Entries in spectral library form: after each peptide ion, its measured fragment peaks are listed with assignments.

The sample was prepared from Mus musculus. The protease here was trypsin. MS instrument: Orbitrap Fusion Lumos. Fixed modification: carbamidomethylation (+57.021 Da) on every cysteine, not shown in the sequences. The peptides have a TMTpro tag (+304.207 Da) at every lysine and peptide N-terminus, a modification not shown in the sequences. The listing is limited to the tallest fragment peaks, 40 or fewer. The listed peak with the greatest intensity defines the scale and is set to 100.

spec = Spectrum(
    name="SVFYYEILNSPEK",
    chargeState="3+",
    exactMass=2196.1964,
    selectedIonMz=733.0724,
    msms={110.071: 3, 119.049: 2, 120.080: (8, "imm(F)"), 136.075: (60, "imm(Y)"), 199.107: 3, 202.081: (4, "NS internal"), 228.133: (3, "LN internal"), 230.169: 10, 265.117: (3, "YE-CO internal"), 293.112: (12, "YE internal"), 299.138: 4, 305.213: (8, "tag ion"), 388.287: 5, 392.245: (12, "b1"), 418.297: 3, 451.319: (33, "y1"), 456.175: (3, "YYE internal"), 463.318: (3, "a2"), 473.303: (3, "b2-H2O"), 491.314: (19, "b2"), 548.371: 4, 562.350: (4, "y2-H2O"), 580.361: (17, "y2"), 610.387: (7, "a3"), 638.382: (62, "b3"), 677.414: (60, "y3"), 746.435: (3, "y4-H2O"), 764.446: (13, "y4"), 773.450: (11, "a4"), 801.445: (100, "b4"), 860.478: (3, "y5-H2O"), 861.461: (7, "y5-NH3"), 878.488: (10, "y5"), 936.512: (6, "a5"), 964.507: (30, "b5"), 974.545: (3, "y6-NH3"), 991.572: (2, "y6"), 1065.554: (6, "a6"), 1093.550: (66, "b6"), 1206.632: (6, "b7")}
)
Estimated confidence: firm, 99%

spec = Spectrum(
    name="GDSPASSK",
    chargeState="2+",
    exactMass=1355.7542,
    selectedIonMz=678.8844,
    msms={110.071: 8, 173.149: 4, 230.170: 31, 232.176: 6, 305.214: (15, "tag ion"), 362.235: (7, "b1"), 388.287: 5, 405.277: 3, 451.319: (17, "y1"), 470.264: 2, 477.262: (46, "b2"), 536.299: (9, "a3"), 538.351: (14, "y2"), 546.283: (4, "b3-H2O"), 564.294: (21, "b3"), 625.383: (20, "y3"), 638.353: 7, 643.336: (3, "b4-H2O"), 651.341: 2, 661.346: (3, "b4"), 696.419: (4, "y4"), 704.388: (8, "a5"), 725.385: 5, 732.383: (12, "b5"), 791.419: (4, "a6"), 793.472: (23, "y5"), 801.403: (3, "b6-H2O"), 819.414: (8, "b6"), 880.503: (16, "y6"), 897.433: 2, 906.448: (4, "b7"), 924.457: 4, 972.475: 4, 1052.550: 5, 1083.586: 4, 1127.596: 7, 1183.622: 13, 1201.637: 100, 1269.648: 3, 1356.758: (25, "precursor")}
)
Estimated confidence: firm, 99%